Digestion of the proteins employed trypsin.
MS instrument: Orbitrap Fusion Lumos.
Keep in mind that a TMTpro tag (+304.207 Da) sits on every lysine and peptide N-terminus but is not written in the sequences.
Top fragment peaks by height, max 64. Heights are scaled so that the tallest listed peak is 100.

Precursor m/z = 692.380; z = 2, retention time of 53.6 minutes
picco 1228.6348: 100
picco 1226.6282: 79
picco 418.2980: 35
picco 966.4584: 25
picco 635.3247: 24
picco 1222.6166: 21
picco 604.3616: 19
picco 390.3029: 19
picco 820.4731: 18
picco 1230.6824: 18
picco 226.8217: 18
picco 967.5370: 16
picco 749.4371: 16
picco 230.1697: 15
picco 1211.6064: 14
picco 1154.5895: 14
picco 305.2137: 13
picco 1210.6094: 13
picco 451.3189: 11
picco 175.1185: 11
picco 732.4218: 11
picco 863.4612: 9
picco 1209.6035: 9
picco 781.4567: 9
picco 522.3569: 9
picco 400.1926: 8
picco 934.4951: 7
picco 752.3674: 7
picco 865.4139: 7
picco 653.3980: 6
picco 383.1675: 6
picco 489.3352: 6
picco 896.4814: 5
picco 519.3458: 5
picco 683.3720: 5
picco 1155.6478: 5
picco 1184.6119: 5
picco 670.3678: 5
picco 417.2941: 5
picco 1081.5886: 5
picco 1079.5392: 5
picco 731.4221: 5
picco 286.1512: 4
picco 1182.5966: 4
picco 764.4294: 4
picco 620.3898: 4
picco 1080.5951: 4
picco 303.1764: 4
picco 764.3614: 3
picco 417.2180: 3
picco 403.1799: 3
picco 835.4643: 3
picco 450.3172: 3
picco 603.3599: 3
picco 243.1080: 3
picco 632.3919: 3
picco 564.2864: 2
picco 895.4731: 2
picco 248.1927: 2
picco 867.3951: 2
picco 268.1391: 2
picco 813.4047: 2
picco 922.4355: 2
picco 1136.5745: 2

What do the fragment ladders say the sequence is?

For the precursor at m/z 692.380 in charge state 2+, the neutral mass is 1382.745 Da.

y series read C-terminus first; origin at water plus a proton (19.018):
y1 175.1185: +156.1007 = R
y2 303.1764: +128.0579 = Q
y3 417.2180: +114.0416 = N
y4 564.2864: +147.0684 = F
y5 635.3247: +71.0383 = A
y6 764.3614: +129.0367 = E
y7 865.4139: +101.0525 = T
y8 966.4584: +101.0445 = T
Final y -> MH+: 417.29 = L/I with the terminal +304.21

From the N-terminus, the b series, with one proton (1.007) as its origin:
b1 418.2980: +417.2907 = L/I with the terminal +304.21
b2 519.3458: +101.0478 = T
b3 620.3898: +101.0440 = T
b4 749.4371: +129.0473 = E
b5 820.4731: +71.0360 = A
b6 967.5370: +147.0639 = F
b7 1081.5886: +114.0516 = N
Difference between MH+ less water and the last b ion: 284.15 = a gap (could be Q + R, in either order)

The peptide matched here is ITTEAFNQR; its mass is calculated as 1382.748 Da. The mass differences alone cannot distinguish L from I.

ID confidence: high, 99%
Labelled peaks:
175.1185: y1
286.1512: y2-NH3
303.1764: y2
305.2137: cleaved tag
390.3029: a1
400.1926: y3-NH3
403.1799: int. TTEA
417.2180: y3
418.2980: b1
519.3458: b2
564.2864: y4
620.3898: b3
635.3247: y5
683.3720: p-H2O++
731.4221: b4-H2O
749.4371: b4
764.3614: y6
820.4731: b5
865.4139: y7
966.4584: y8
967.5370: b6
1081.5886: b7
Likely interfering peptide: IADQMAK/2 at m/z 692.91, with y1 451.3189, b2 489.3352, y2 522.3569, b3 604.3616, y3 653.3980, b4 732.4218, y4 781.4567, b5 863.4612, y5 896.4814, b6 934.4951